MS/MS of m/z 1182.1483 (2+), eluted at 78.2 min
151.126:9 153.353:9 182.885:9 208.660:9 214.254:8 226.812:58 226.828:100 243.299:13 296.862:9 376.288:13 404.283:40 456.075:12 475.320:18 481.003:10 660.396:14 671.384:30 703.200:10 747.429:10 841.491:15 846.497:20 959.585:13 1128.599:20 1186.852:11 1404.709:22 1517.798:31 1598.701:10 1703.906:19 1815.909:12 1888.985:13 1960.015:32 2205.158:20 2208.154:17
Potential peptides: {"[+304.2071]-VAGQSVIFEGTEGLPAQISR": 0.90}
Chemical formula: C98[13C]7H172N26[15N]2O33; Calculated mass: 2362.2817 Da; Precursor mass error: +0.1 ppm; Explained intensity: 49%; Observed mass: 2362.282 Da
Assigned peaks:
y6	671.384
y8 +GL	841.491
y11 +GTE	1128.599
y13 +FE	1404.709
y14 +I	1517.798
y16 +SV	1703.906
y18 +GQ	1888.985
y19 +A	1960.015
b1 +[+304.2071]-V	404.283
b2 +A	475.320
b4 +GQ	660.396
b5 +S	747.429
b6 +V	846.497
b7 +I	959.585
a1	376.288

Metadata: The proteins were cleaved with trypsin. The mass spectrometer used for acquisition was Orbitrap Fusion Lumos.